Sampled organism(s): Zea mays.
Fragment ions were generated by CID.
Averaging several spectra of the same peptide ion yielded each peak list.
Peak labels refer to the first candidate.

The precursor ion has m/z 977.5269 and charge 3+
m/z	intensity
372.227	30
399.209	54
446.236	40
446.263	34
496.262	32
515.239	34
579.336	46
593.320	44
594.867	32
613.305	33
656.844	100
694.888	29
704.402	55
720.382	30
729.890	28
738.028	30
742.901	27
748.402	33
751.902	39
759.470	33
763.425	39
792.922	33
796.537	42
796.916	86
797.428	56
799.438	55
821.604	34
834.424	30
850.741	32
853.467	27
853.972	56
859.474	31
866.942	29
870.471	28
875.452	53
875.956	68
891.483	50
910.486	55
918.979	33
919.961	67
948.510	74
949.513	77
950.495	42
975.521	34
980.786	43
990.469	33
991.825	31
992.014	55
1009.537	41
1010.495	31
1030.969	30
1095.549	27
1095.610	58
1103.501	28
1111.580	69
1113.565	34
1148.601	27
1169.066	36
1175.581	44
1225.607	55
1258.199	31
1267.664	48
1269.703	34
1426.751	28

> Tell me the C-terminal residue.
Lysine, written K.

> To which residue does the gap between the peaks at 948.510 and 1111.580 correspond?
Taking the difference yields 163.070, in agreement with tyrosine (Y), residue mass 163.063.

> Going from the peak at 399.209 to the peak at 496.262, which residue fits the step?
The spacing comes out at 97.053. That corresponds to proline (P), residue mass 97.053.

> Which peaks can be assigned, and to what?
b(4)	399.209
y(8)²⁺	446.236
y(4)	446.263
b(5)	496.262
int(PIALSP)	579.336
y(5)	593.320
y(11)²⁺	613.305
y(7)	763.425
b(8)	797.428
y(17)-NH3²⁺	866.942
y(17)²⁺	875.452
y(17)²⁺ iso1	875.956
y(8)	891.483
b(9)	910.486
y(18)²⁺	918.979
y(9)	948.510
y(9) iso1	949.513
y(19)²⁺	975.521
y(10)	1111.580
y(11)	1225.607
y(25)-NH3²⁺	1258.199

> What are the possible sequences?
GEVLPFGPIALSPSAGVLNYGQGLFEGLK (secure)